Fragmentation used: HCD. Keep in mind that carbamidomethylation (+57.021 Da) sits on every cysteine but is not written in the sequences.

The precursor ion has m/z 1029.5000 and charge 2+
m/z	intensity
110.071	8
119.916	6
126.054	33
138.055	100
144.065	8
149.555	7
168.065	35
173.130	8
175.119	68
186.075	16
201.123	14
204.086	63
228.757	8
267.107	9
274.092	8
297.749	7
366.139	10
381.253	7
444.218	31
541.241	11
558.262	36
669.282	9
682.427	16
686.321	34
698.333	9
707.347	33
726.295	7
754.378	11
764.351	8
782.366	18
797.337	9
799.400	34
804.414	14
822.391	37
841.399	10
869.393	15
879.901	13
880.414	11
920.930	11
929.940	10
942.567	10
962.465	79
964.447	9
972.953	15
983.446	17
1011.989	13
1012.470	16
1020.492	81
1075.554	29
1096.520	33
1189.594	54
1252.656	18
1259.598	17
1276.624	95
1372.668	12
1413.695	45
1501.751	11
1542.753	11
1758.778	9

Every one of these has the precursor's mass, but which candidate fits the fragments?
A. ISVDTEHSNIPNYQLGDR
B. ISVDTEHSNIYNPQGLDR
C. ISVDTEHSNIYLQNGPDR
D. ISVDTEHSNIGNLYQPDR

Best fit: C

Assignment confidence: 99%
Fragment matches:
immonium H	110.07
a2	173.13
y1	175.12
b2	201.12
int EH	267.11
y4	444.22
y5-NH3	541.24
y5	558.26
y6-NH3	669.28
y6	686.32
y12-H2O²⁺	698.33
y12²⁺	707.35
b7-H2O	764.35
b7	782.37
y7	799.40
y14²⁺	822.39
a8	841.40
b8	869.39
y15²⁺	879.90
y16-NH3²⁺	920.93
y8	962.47
y17-NH3²⁺	964.45
y17²⁺	972.95
b9	983.45
precursor-H2O²⁺	1020.49
y9	1075.55
b10	1096.52
y10	1189.59
b11	1259.60
y11	1276.62
b12	1372.67
y12	1413.70
y15	1758.78